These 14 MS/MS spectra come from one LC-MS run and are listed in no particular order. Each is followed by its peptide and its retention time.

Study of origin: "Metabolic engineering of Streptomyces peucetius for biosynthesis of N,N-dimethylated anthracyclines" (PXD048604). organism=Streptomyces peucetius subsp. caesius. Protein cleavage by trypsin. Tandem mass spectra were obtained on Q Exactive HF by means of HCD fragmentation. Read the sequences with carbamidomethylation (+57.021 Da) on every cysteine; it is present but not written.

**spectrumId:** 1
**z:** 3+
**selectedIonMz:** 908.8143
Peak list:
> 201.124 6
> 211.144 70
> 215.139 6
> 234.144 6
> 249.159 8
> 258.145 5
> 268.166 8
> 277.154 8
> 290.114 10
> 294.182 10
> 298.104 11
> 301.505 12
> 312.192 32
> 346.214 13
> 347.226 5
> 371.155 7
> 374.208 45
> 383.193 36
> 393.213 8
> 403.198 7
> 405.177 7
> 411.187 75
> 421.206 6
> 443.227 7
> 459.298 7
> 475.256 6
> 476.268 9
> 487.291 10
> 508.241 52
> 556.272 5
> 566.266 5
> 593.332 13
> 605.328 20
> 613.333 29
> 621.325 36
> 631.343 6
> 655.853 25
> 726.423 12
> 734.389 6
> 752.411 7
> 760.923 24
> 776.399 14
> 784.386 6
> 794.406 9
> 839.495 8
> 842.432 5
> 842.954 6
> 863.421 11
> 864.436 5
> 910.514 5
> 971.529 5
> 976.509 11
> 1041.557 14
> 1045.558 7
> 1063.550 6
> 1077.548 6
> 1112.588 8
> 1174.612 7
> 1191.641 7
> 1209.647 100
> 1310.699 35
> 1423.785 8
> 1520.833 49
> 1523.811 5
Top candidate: (-17.03)-QADLPLYLGSYPITPASDILHELSK
Conf.: near certain
Interpreted peaks:
- 201.124: LS internal
- 211.144: LP internal
- 215.139: IT internal
- 234.144: y2
- 249.159: LY-CO internal
- 258.145: LGS internal
- 277.154: LY internal
- 294.182: PIT-H2O internal
- 298.104: b3
- 312.192: PIT internal
- 347.226: y3
- 371.155: PASD internal
- 374.208: PLY internal
- 383.193: a4
- 405.177: GSYP internal
- 411.187: b4
- 421.206: YLGS internal
- 475.256: YPIT internal
- 476.268: y4
- 487.291: LPLY internal
- 508.241: b5
- 593.332: a6
- 605.328: y11++
- 613.333: y5
- 621.325: b6
- 631.343: PLYLGS internal
- 655.853: y12++
- 726.423: y6
- 752.411: y14-NH3++
- 760.923: y14++
- 784.386: b7
- 839.495: y7
- 1041.557: y9
- 1112.588: y10
- 1191.641: y11-H2O
- 1209.647: y11
- 1310.699: y12
- 1423.785: y13
- 1520.833: y14
Elution time: 67.7 minutes

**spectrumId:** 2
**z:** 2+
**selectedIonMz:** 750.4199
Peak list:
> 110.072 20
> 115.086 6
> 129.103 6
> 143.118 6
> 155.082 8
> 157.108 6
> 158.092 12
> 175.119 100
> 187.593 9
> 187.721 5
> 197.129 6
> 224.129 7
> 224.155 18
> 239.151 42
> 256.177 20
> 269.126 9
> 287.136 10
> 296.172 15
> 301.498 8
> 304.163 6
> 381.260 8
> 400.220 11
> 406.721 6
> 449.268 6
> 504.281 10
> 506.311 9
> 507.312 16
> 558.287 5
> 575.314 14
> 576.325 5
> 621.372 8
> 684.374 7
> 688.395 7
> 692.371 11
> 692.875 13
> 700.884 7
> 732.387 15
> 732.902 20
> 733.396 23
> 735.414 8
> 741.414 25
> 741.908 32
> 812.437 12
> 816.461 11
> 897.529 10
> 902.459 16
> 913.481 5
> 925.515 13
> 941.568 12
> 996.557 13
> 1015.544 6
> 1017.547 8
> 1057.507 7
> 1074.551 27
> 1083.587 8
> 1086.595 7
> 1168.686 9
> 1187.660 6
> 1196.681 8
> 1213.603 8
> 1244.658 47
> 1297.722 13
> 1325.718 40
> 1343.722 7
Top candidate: VRGLGSNQIASLER
Conf.: near certain
Interpreted peaks:
- 157.108: y1-H2O
- 158.092: y1-NH3
- 175.119: y1
- 239.151: b2-NH3
- 256.177: b2
- 287.136: y2-NH3
- 296.172: b3-NH3
- 304.163: y2
- 400.220: y3-NH3
- 406.721: b8++
- 504.281: y4
- 558.287: y5-NH3
- 575.314: y5
- 684.374: b7
- 688.395: y6
- 692.371: y13-NH3++
- 692.875: y13-NH3++ M+1
- 700.884: y13++
- 741.414: precursor-H2O++
- 741.908: precursor-NH3++
- 812.437: b8
- 816.461: y7
- 897.529: a9
- 913.481: y8-NH3
- 925.515: b9
- 996.557: b10
- 1017.547: y9
- 1074.551: y10
- 1083.587: b11
- 1168.686: a12
- 1187.660: y11
- 1196.681: b12
- 1244.658: y12
- 1297.722: a13
- 1325.718: b13
Elution time: 34.6 minutes

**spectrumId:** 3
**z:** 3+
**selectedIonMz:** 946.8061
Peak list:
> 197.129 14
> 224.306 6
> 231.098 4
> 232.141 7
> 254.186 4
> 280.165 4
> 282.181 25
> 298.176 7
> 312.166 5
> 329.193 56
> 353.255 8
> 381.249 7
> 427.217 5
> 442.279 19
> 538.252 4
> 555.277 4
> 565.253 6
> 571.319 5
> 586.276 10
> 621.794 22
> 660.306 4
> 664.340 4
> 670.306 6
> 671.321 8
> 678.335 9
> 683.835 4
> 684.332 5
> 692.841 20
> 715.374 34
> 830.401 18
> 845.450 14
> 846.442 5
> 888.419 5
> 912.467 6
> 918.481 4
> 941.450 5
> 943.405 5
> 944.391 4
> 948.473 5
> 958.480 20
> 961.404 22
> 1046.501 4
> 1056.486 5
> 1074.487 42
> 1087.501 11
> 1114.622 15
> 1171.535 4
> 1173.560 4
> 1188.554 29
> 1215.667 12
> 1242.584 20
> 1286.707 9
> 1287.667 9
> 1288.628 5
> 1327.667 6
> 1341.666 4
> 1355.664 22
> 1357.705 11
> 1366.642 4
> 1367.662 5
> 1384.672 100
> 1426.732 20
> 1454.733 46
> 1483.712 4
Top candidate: ADDICRTEIPALVPVTEQDGSELPGR
Conf.: near certain
Interpreted peaks:
- 197.129: VP internal
- 231.098: TE internal
- 232.141: y2
- 280.165: PVT-H2O internal
- 282.181: IPA internal
- 298.176: PVT internal
- 312.166: y3-NH3
- 329.193: y3
- 381.249: PALV internal
- 427.217: PVTE internal
- 442.279: y4
- 555.277: PVTEQ internal
- 571.319: y5
- 586.276: b10++
- 621.794: b11++
- 670.306: PVTEQD internal
- 678.335: b12++
- 683.835: y13-H2O++
- 684.332: y13-NH3++
- 692.841: y13++
- 715.374: y7
- 830.401: y8
- 846.442: y23+++
- 943.405: b8-H2O
- 961.404: b8
- 1046.501: a9
- 1056.486: b9-H2O
- 1074.487: b9
- 1087.501: y10
- 1171.535: b10
- 1188.554: y11
- 1242.584: b11
- 1327.667: a12
- 1355.664: b12
- 1384.672: y13
- 1426.732: a13
- 1454.733: b13
Elution time: 52.6 minutes

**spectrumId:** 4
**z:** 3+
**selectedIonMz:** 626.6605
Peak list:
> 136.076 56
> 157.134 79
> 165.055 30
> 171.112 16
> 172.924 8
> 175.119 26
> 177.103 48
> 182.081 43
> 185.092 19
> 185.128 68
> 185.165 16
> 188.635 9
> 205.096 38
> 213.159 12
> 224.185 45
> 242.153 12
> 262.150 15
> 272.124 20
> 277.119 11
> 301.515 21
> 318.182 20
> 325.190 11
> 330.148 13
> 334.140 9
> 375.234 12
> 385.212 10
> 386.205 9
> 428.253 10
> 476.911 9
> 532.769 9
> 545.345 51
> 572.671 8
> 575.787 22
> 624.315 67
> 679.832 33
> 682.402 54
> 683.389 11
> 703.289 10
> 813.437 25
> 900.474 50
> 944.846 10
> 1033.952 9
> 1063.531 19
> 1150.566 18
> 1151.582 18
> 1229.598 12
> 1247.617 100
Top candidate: IAIGFEPSYSMHGLISR
Conf.: near certain
Interpreted peaks:
- 136.076: immonium Y
- 157.134: a2
- 171.112: IG internal
- 175.119: y1
- 177.103: GF-CO internal
- 185.092: PS internal
- 185.128: b2
- 205.096: GF internal
- 262.150: y2
- 277.119: FE internal
- 318.182: IGF internal
- 334.140: GFE internal
- 375.234: y3
- 545.345: y5
- 575.787: y10++
- 624.315: y11++
- 679.832: y12-H2O++
- 682.402: y6
- 703.289: PSYSMH internal
- 813.437: y7
- 900.474: y8
- 1063.531: y9
- 1150.566: y10
- 1229.598: y11-H2O
- 1247.617: y11
Elution time: 54.4 minutes

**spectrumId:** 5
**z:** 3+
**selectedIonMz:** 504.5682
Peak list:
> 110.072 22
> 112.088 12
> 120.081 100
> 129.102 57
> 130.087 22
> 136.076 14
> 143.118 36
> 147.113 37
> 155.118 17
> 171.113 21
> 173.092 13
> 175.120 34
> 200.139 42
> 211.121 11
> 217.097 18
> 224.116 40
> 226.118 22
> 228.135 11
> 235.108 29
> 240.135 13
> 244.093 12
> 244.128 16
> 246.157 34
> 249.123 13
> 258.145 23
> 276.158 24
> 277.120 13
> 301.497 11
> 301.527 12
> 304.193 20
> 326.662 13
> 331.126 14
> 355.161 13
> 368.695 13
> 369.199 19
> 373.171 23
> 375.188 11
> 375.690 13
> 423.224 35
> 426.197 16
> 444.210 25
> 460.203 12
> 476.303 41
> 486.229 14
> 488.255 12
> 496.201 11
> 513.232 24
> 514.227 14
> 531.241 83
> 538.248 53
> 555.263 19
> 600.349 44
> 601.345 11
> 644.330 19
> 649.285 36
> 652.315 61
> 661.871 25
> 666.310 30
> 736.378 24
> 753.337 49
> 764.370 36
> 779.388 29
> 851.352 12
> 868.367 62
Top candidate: DKESAIDSQDFEK
Conf.: near certain
Interpreted peaks:
- 120.081: immonium F
- 129.102: y1-H2O
- 130.087: y1-NH3
- 147.113: y1
- 226.118: b2-H2O
- 244.093: QD internal
- 244.128: b2
- 249.123: FE-CO internal
- 258.145: y2-H2O
- 276.158: y2
- 277.120: FE internal
- 331.126: DSQ internal
- 355.161: b3-H2O
- 373.171: b3
- 423.224: y3
- 444.210: IDSQ internal
- 460.203: b4
- 513.232: b5-H2O
- 531.241: b5
- 538.248: y4
- 644.330: b6
- 649.285: y5-NH3
- 666.310: y5
- 753.337: y6
- 851.352: y7-NH3
- 868.367: y7
Elution time: 27.1 minutes

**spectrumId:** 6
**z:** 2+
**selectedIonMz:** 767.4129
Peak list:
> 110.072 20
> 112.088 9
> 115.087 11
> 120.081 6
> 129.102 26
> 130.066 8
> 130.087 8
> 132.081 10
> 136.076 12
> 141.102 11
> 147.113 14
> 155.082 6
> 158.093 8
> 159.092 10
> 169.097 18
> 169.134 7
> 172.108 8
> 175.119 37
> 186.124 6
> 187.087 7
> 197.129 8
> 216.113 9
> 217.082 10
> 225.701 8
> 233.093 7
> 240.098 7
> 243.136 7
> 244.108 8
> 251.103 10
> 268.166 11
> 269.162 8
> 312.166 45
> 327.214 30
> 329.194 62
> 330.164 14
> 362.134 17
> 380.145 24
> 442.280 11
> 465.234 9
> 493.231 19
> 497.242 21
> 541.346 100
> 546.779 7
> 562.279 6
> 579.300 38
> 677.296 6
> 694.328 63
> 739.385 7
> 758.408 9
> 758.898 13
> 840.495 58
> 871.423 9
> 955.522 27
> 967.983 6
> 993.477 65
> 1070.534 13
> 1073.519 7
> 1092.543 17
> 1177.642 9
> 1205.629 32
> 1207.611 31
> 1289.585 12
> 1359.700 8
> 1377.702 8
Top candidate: VARHDDLADVIPGR
Conf.: near certain
Interpreted peaks:
- 110.072: immonium H
- 112.088: immonium R-NH3
- 155.082: PG internal
- 158.093: y1-NH3
- 175.119: y1
- 268.166: IPG internal
- 312.166: y3-NH3
- 327.214: b3
- 329.194: y3
- 442.280: y4
- 497.242: b9++
- 541.346: y5
- 546.779: b10++
- 562.279: b5-NH3
- 579.300: b5
- 677.296: b6-NH3
- 694.328: b6
- 758.408: precursor-H2O++
- 758.898: precursor-NH3++
- 840.495: y8
- 955.522: y9
- 993.477: b9
- 1092.543: b10
- 1177.642: a11
- 1205.629: b11
- 1207.611: y11
- 1359.700: b13
Elution time: 35.0 minutes

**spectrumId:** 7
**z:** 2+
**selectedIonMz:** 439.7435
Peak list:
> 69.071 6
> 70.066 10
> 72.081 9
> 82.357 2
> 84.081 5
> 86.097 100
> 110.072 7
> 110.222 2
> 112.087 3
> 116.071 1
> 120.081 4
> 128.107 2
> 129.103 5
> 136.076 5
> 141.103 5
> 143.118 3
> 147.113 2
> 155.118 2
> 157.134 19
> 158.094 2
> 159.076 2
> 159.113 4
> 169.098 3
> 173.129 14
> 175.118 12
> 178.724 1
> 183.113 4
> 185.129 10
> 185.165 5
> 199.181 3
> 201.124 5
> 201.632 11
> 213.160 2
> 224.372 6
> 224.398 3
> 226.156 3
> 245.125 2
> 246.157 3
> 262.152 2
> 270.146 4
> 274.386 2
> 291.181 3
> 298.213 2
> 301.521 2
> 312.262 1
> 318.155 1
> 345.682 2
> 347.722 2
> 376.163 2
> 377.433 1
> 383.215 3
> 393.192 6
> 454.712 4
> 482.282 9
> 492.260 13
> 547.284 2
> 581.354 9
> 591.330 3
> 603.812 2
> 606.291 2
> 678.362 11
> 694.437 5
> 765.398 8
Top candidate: ISSVVMSR
Conf.: near certain
Interpreted peaks:
- 72.081: immonium V
- 86.097: immonium L/I
- 112.087: immonium R-NH3
- 158.094: y1-NH3
- 173.129: a2
- 175.118: y1
- 183.113: b2-H2O
- 201.124: b2
- 245.125: y2-NH3
- 262.152: y2
- 270.146: b3-H2O
- 376.163: y3-NH3
- 393.192: y3
- 492.260: y4
- 591.330: y5
- 678.362: y6
- 765.398: y7
Probable second peptide in the scan: AIIVVHAR, 2+, precursor 439.78. Ions: b2 185.129, y2 246.157, b3 298.213, y3 383.215, y4 482.282, y5 581.354, y6 694.437
Elution time: 27.1 minutes

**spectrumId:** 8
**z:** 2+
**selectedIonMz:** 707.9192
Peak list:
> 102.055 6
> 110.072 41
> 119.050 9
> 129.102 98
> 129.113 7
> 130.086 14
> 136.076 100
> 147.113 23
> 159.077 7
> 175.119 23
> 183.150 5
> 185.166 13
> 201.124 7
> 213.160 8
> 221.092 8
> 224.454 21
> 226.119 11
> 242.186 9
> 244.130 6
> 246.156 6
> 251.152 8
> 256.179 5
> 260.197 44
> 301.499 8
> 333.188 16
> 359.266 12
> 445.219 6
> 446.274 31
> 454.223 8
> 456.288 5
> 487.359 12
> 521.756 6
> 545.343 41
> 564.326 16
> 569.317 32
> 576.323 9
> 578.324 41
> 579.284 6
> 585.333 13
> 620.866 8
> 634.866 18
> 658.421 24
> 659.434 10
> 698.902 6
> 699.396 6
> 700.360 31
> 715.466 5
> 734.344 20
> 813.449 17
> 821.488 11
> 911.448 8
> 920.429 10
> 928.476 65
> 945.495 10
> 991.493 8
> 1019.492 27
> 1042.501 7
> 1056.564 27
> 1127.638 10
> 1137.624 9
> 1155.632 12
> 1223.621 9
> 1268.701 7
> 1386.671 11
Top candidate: RVSLEDLDKVLK
Conf.: near certain
Interpreted peaks:
- 102.055: immonium E
- 129.102: y1-H2O
- 129.113: a1
- 130.086: y1-NH3
- 147.113: y1
- 242.186: y2-H2O
- 256.179: b2
- 260.197: y2
- 359.266: y3
- 456.288: b4
- 487.359: y4
- 569.317: b10-H2O++
- 578.324: b10++
- 585.333: b5
- 620.866: y11-H2O++
- 634.866: b11++
- 698.902: precursor-H2O++
- 699.396: precursor-NH3++
- 700.360: b6
- 715.466: y6
- 813.449: b7
- 911.448: b8-NH3
- 928.476: b8
- 1056.564: b9
- 1127.638: a10
- 1137.624: b10-H2O
- 1155.632: b10
- 1268.701: b11
Probable second peptide in the scan: YGGTEVKYSGEEYLVLSAR, 3+, precursor 707.69. Ions: y1 175.119, b2 221.092, y2 246.156, y3 333.188, y4 446.274, y5 545.343, y6 658.421, y7 821.488, y11 1223.621
Elution time: 46.6 minutes

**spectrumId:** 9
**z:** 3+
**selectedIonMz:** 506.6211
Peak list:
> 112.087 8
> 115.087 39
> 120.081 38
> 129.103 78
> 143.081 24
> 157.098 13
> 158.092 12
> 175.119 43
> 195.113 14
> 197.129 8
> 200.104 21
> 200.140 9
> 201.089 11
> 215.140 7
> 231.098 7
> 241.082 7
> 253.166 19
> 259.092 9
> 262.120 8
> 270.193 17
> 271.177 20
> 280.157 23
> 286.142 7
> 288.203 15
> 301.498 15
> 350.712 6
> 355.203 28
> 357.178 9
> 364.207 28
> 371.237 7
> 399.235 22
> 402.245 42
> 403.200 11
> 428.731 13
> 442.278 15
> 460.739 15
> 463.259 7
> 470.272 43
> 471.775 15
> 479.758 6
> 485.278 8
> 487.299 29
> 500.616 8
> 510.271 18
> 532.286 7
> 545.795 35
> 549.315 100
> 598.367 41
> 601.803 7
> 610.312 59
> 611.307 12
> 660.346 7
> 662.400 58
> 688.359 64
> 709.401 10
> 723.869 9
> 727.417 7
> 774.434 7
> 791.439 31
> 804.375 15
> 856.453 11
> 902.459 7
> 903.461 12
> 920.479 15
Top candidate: LREAKEELFNLR
Conf.: near certain
Interpreted peaks:
- 112.087: immonium R-NH3
- 120.081: immonium F
- 158.092: y1-NH3
- 175.119: y1
- 200.140: AK internal
- 201.089: EA internal
- 231.098: EE-CO internal
- 241.082: EE-H2O internal
- 253.166: b2-NH3
- 259.092: EE internal
- 262.120: FN internal
- 270.193: b2
- 271.177: y2-NH3
- 288.203: y2
- 355.203: b6-H2O++
- 364.207: b6++
- 371.237: a3
- 399.235: b3
- 402.245: y3
- 428.731: b7++
- 442.278: a4
- 470.272: b4
- 485.278: b8++
- 500.616: precursor-H2O+++
- 532.286: y4-NH3
- 549.315: y4
- 598.367: b5
- 662.400: y5
- 709.401: b6-H2O
- 727.417: b6
- 791.439: y6
- 856.453: b7
- 903.461: y7-NH3
- 920.479: y7
Elution time: 37.1 minutes

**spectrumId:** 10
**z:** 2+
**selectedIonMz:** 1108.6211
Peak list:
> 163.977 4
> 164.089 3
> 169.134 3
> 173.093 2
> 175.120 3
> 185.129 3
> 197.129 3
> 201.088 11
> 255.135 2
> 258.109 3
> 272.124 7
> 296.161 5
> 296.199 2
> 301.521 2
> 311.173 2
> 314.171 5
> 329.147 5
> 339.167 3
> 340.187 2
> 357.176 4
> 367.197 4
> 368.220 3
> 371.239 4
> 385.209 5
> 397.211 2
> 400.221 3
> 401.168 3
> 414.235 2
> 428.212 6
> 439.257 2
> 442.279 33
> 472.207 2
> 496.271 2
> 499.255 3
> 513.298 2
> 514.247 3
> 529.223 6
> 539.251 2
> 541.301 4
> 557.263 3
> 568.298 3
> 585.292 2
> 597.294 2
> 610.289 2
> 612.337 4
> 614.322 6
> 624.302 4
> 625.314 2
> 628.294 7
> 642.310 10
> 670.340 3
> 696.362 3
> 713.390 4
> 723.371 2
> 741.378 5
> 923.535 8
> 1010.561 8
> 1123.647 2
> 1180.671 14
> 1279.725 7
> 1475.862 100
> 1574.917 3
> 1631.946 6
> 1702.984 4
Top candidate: EAIAEAGVPVVGLSPIVGDAPVR
Conf.: near certain
Interpreted peaks:
- 169.134: VP-CO internal
- 173.093: a2
- 175.120: y1
- 185.129: AI internal
- 197.129: VP internal
- 201.088: b2
- 258.109: EAG internal
- 272.124: AEA internal
- 296.161: b3-H2O
- 296.199: VPV internal
- 314.171: b3
- 329.147: AEAG internal
- 357.176: EAGV internal
- 367.197: b4-H2O
- 371.239: y3
- 385.209: b4
- 442.279: y4
- 514.247: b5
- 585.292: b6
- 597.294: y6-NH3
- 614.322: y6
- 624.302: b7-H2O
- 642.310: b7
- 696.362: y7-NH3
- 713.390: y7
- 723.371: b8-H2O
- 741.378: b8
- 923.535: y9
- 1010.561: y10
- 1123.647: y11
- 1180.671: y12
- 1279.725: y13
- 1475.862: y15
- 1574.917: y16
- 1631.946: y17
- 1702.984: y18
Elution time: 61.2 minutes

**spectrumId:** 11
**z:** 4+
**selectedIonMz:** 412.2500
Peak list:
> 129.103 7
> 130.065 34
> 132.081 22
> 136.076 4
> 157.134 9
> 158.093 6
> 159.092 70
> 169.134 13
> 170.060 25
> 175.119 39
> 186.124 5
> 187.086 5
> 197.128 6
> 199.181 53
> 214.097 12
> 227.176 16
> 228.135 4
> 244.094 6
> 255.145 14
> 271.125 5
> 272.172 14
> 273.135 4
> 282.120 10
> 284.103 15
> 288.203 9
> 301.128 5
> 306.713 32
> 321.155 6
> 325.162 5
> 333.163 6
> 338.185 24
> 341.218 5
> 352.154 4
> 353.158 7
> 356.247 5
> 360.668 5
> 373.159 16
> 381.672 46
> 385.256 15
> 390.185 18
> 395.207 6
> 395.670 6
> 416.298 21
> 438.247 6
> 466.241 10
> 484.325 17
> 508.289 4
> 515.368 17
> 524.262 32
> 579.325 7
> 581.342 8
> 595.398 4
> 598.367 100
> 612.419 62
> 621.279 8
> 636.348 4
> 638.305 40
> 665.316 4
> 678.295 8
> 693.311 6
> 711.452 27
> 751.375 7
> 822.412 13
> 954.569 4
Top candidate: IASGHLLGADVPVKLR
Conf.: near certain
Interpreted peaks:
- 157.134: a2
- 158.093: y1-NH3
- 175.119: y1
- 244.094: GAD internal
- 282.120: SGH internal
- 288.203: y2
- 306.713: y5++
- 353.158: ASGH internal
- 356.247: y6++
- 395.207: SGHL internal
- 416.298: y3
- 438.247: a5
- 466.241: b5
- 515.368: y4
- 579.325: b6
- 595.398: y5-NH3
- 612.419: y5
- 954.569: y9
Probable second peptide in the scan: ILNVLPR, 2+, precursor 412.77. Ions: b2 227.176, y2 272.172, b3 341.218, y3 385.256, y4 484.325, y5 598.367, y6 711.452
Elution time: 41.9 minutes

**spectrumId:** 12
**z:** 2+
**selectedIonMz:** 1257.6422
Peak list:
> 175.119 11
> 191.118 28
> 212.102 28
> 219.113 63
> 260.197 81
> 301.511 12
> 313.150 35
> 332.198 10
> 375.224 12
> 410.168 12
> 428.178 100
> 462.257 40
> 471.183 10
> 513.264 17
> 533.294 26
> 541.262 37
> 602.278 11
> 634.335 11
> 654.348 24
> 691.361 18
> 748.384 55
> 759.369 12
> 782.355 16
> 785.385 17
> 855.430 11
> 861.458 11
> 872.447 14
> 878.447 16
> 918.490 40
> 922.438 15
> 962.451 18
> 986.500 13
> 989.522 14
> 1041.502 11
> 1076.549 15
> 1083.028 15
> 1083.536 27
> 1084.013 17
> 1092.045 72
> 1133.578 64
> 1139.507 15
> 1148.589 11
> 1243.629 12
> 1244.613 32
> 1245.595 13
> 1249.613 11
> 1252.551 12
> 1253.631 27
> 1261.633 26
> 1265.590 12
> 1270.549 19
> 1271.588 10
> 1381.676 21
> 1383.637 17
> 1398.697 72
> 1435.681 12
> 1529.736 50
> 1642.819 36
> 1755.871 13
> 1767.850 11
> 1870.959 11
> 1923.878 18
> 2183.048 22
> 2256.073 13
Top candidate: FALPNTDILMHQGSAGLGGTASDIK
Conf.: near certain
Interpreted peaks:
- 191.118: a2
- 212.102: PN internal
- 219.113: b2
- 260.197: y2
- 313.150: PNT internal
- 332.198: b3
- 375.224: y3
- 428.178: PNTD internal
- 462.257: y4
- 533.294: y5
- 541.262: PNTDI internal
- 634.335: y6
- 654.348: PNTDIL internal
- 691.361: y7
- 748.384: y8
- 759.369: b7
- 855.430: b8-NH3
- 861.458: y9
- 872.447: b8
- 878.447: y18++
- 918.490: y10
- 986.500: y20++
- 989.522: y11
- 1076.549: y12
- 1083.028: y22-H2O++
- 1083.536: y22-NH3++
- 1092.045: y22++
- 1133.578: y13
- 1148.589: y23++
- 1243.629: y14-H2O
- 1244.613: y14-NH3
- 1253.631: b11
- 1261.633: y14
- 1381.676: b12
- 1398.697: y15
- 1529.736: y16
- 1642.819: y17
- 1755.871: y18
- 1870.959: y19
- 2183.048: y22
Elution time: 56.4 minutes

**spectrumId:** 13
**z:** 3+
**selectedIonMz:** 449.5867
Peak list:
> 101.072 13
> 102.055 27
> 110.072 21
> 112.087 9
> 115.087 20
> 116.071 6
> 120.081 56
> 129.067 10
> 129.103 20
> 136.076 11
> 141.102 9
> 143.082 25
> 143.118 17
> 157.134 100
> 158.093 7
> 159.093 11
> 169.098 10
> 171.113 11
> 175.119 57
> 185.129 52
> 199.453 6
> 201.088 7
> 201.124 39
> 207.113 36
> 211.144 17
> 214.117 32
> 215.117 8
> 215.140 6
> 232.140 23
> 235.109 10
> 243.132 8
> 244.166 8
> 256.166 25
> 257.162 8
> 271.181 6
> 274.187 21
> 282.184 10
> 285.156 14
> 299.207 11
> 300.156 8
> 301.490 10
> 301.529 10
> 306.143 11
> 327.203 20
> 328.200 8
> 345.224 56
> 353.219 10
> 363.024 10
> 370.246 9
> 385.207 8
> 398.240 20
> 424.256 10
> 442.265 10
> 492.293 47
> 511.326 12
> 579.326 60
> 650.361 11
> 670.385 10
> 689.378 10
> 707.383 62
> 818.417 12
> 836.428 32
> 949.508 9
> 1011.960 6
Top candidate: ALAAALEGASFAVR
Conf.: near certain
Interpreted peaks:
- 101.072: GA-CO internal
- 102.055: immonium E
- 112.087: immonium R-NH3
- 115.087: AA-CO internal
- 120.081: immonium F
- 129.067: GA internal
- 143.082: AA internal
- 143.118: AV-CO internal
- 157.134: a2
- 158.093: y1-NH3
- 171.113: AV internal
- 175.119: y1
- 185.129: b2
- 207.113: SF-CO internal
- 214.117: AAA internal
- 215.140: LE-CO internal
- 235.109: SF internal
- 243.132: LE internal
- 256.166: b3
- 257.162: y2-NH3
- 274.187: y2
- 299.207: a4
- 300.156: LEG internal
- 306.143: ASF internal
- 327.203: b4
- 328.200: y3-NH3
- 345.224: y3
- 370.246: a5
- 385.207: AALE internal
- 398.240: b5
- 492.293: y4
- 511.326: b6
- 579.326: y5
- 650.361: y6
- 689.378: y7-H2O
- 707.383: y7
- 818.417: y8-H2O
- 836.428: y8
- 949.508: y9
Elution time: 51.3 minutes

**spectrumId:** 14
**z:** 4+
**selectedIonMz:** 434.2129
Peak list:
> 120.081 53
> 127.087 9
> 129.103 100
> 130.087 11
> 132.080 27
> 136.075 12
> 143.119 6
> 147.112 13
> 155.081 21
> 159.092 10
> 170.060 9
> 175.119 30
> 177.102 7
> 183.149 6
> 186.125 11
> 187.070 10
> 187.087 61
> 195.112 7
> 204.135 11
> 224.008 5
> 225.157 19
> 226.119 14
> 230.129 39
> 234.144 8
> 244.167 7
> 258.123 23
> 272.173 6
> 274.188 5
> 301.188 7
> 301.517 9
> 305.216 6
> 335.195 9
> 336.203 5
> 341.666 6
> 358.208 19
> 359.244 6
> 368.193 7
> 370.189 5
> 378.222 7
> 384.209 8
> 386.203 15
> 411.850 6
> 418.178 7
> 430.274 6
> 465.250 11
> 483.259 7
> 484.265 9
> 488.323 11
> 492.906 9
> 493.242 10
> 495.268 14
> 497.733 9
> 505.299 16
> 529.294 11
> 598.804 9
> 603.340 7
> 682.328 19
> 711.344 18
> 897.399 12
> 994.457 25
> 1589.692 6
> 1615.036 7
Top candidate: AWPGAKEPGESEHGGPK
Conf.: near certain
Interpreted peaks:
- 129.103: y1-H2O
- 130.087: y1-NH3
- 147.112: y1
- 159.092: immonium W
- 226.119: PGA internal
- 230.129: a2
- 244.167: y2
- 258.123: b2
- 301.188: y3
- 358.208: y4
- 386.203: GAKE internal
- 483.259: PGAKE internal
- 492.906: y15+++
- 493.242: y15+++ M+1
- 495.268: y5
- 497.733: y10++
- 711.344: y7
- 897.399: y9
- 994.457: y10
Elution time: 22.5 minutes